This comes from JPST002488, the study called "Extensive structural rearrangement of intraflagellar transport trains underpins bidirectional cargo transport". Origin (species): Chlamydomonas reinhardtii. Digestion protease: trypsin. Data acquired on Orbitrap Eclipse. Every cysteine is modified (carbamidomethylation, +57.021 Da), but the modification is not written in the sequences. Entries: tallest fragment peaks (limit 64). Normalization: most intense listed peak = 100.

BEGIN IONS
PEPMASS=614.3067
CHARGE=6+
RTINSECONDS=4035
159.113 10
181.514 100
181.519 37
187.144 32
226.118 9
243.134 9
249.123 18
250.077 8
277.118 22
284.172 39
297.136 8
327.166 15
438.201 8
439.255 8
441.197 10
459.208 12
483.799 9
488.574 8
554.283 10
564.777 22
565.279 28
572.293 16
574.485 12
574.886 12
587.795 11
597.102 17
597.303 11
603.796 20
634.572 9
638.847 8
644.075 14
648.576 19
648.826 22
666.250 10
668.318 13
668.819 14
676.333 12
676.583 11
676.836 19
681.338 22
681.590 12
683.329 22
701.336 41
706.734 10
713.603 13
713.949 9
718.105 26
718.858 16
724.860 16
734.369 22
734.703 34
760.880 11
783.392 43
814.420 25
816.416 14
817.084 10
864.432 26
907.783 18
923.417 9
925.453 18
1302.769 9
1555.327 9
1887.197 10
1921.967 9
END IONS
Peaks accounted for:
y2 +HK	284.17
y10^2	603.80
y11^2 +E	668.32
y12^2 +L	724.86
y17^2	925.45
y20^3 +TIH	734.37
y21^3 +F	783.39
y22^3 +V	816.42
y24^3 +GS	864.43
b4	459.21
b5 +L	572.29
b6 +E	701.34
b7 +I	814.42
b4-H2O	441.20
b5-H2O	554.28
b6-H2O	683.33
a2	187.14
y11^2 isotope	668.82
y20^3 isotope	734.70
Putative peptide: TLEDLEIFEGSVFTIHASATALEAFHHMALDHK (0.90)
Mods: none
Elemental formula: C166H250N42O51S
Calculated mass: 3679.7981 Da
Error: -0.4 ppm
Matched intensity: 38%
Bond coverage: 13 of 32
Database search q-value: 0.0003